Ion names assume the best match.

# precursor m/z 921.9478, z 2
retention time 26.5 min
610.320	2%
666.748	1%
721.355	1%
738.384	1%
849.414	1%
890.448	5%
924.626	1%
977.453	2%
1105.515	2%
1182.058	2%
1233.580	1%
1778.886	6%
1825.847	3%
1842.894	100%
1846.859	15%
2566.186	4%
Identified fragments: y8 = 977.453 | y9 +Q = 1105.515 | b5 = 610.320 | b6 +Q = 738.384 | b6-NH3 = 721.355 | b7-NH3 = 849.414
Candidates, best first:
  (-17.03)-QKLQEQQQQMEAQDK: 60%
Measured neutral mass: 1841.881 Da

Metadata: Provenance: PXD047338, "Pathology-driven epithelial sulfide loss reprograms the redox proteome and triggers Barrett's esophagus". The sample was taken from Homo sapiens. Sample details: material: esophageal biopsy. Proteins were cut into peptides with trypsin. Instrument: timsTOF Pro 2.